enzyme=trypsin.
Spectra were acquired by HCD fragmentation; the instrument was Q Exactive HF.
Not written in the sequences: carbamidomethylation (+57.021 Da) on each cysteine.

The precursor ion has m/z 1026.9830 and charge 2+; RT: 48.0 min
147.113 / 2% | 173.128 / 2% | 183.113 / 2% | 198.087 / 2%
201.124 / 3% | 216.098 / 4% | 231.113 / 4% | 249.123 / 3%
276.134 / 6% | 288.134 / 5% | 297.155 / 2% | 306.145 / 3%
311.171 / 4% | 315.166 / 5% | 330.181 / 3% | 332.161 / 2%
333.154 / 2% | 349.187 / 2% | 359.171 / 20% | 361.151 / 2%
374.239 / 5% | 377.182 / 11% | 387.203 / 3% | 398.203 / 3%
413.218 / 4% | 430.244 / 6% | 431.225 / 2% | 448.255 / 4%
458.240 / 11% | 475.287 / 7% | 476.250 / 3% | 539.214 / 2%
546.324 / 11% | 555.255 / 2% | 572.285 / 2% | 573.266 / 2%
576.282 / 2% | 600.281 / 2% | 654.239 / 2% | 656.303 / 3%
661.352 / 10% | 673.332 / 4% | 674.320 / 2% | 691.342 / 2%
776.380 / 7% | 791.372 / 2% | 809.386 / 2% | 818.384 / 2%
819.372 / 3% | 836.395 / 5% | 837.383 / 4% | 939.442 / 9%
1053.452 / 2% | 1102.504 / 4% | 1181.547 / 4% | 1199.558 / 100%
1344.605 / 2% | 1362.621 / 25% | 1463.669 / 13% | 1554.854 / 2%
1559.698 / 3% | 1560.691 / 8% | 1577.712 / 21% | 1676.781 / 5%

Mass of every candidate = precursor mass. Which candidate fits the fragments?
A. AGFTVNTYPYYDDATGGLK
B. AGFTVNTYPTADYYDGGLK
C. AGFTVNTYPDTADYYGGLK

A, i.e. AGFTVNTYPYYDDATGGLK. Compare the matched b and y ions: 18 for A, 13 for B and 13 for C.

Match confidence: 99%
Matched peaks: 147.11 = y1 | 173.13 = internal TV-CO | 183.11 = internal TV-H2O | 198.09 = internal NT-H2O | 201.12 = internal TV | 216.10 = internal NT | 231.11 = internal FT-H2O | 249.12 = internal FT | 276.13 = b3 | 288.13 = internal GFT-H2O | 297.16 = internal TVN-H2O | 306.15 = internal GFT | 315.17 = internal TVN | 349.19 = a4 | 359.17 = b4-H2O | 374.24 = y4 | 377.18 = b4 | 448.26 = a5 | 458.24 = b5-H2O | 475.29 = y5 | 476.25 = b5 | 539.21 = internal PYYD | 546.32 = y6 | 572.29 = b6-H2O | 573.27 = b6-NH3 | 600.28 = y11²⁺ | 654.24 = internal PYYDD | 661.35 = y7 | 673.33 = b7-H2O | 674.32 = b7-NH3 | 691.34 = b7 | 776.38 = y8 | 836.40 = b8-H2O | 837.38 = b8-NH3 | 939.44 = y9 | 1102.50 = y10 | 1181.55 = y11-H2O | 1199.56 = y11 | 1344.61 = y12-H2O | 1362.62 = y12 | 1463.67 = y13 | 1559.70 = y14-H2O | 1577.71 = y14 | 1676.78 = y15